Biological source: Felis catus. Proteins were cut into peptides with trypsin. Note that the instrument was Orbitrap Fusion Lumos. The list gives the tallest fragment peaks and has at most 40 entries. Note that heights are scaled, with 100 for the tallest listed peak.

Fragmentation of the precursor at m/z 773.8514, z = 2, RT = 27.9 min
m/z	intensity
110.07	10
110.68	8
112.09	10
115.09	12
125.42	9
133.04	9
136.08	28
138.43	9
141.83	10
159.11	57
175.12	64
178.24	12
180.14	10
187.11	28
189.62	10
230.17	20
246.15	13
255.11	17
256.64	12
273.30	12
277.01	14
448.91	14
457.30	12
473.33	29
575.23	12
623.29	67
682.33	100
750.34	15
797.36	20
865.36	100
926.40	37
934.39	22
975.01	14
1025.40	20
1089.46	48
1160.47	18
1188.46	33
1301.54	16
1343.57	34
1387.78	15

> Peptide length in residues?
12 amino acid residues.

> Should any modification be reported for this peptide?
Yes; carbamidomethylation on C8.

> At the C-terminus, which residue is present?
Arginine, written R.

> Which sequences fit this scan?
SVDRYEDC[+57.0215]YLAR
How sure: secure

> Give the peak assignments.
682.33,y5
865.36,b7
623.29,y9++
175.12,y1
159.11,a2
1089.46,y8
926.40,y7
1343.57,y10-NH3
1188.46,b9
187.11,b2
136.08,immonium Y
797.36,y6
1025.40,b8
1160.47,a9
1301.54,b10
750.34,b6
246.15,y2
112.09,immonium R-NH3
133.04,immonium C(cam)

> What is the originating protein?
Serotransferrin (TF, A0ABI7XZV6), residues 258 to 269.